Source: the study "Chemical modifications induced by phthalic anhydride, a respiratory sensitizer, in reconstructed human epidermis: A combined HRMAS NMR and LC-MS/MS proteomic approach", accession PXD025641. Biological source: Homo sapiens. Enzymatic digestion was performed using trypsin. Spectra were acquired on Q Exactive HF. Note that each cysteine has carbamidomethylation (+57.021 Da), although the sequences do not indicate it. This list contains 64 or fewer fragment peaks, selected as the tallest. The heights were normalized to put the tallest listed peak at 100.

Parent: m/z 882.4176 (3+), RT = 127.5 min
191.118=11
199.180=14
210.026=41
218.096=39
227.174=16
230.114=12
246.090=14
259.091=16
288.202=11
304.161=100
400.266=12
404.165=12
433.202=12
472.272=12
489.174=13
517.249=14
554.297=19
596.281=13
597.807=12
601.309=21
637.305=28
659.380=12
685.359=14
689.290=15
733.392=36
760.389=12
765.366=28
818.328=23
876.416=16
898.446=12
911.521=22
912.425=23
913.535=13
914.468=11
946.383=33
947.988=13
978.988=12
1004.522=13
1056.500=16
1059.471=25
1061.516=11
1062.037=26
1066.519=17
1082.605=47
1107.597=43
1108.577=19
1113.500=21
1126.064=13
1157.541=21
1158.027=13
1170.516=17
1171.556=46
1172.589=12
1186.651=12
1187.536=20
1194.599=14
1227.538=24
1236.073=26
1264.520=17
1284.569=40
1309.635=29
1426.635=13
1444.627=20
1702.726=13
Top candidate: [-17.0265]-QYREEEQLQQEEEQLLREER
ID confidence: secure, 99%
Mods: cyclisation to pyroglutamate on the N-terminus
Molecular formula: C110H173N33O43
Calculated monoisotopic mass: 2644.2365 Da
Mass error: -2.1 ppm
Intensity explained: 36%
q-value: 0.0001
Source protein: Trichohyalin (TCHH, Q07283)
Precursor neutral mass: 2644.231 Da
Order not fixed by the main ion series: Q1-E5, Q10-E11, Q14-R17
Peak identities: 304.161 -> y2, 433.202 -> y3, 472.272 -> y7++, 601.309 -> y9++, 685.359 -> y5-NH3, 689.290 -> b5, 818.328 -> b6, 876.416 -> precursor-H2O+++, 914.468 -> y14++, 946.383 -> b7, 978.988 -> y15++, 1059.471 -> b8, 1170.516 -> b9-NH3, 1171.556 -> b18++, 1187.536 -> b9, 1227.538 -> b19-NH3++, 1236.073 -> b19++, 1426.635 -> b11-H2O, 1444.627 -> b11, 1702.726 -> b13